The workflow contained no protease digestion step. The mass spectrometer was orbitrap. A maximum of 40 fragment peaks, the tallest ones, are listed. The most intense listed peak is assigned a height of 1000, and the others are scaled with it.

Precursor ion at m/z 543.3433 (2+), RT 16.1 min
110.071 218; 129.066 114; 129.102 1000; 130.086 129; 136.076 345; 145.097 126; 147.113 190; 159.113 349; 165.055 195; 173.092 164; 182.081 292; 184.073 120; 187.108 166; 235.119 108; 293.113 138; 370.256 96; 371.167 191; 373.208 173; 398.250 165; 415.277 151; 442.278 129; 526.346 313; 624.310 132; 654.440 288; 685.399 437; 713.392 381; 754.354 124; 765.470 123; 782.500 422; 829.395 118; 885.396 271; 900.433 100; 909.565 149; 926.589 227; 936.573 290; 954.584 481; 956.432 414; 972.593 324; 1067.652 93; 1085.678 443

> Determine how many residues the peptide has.
9 residues in total.

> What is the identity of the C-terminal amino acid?
L/I, that is, leucine or isoleucine.

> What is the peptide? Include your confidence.
RQIKKQTAL, 0.99

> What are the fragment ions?
b3 = 398.250, b4 = 526.346, b5 = 654.440, b6 = 782.500, b7^2+ = 442.278, b8 = 954.584, b6-NH3 = 765.470, b8-H2O = 936.573, a3 = 370.256, a8 = 926.589, parent = 1085.678

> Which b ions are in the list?
b3, b4, b5, b6, b7 and b8.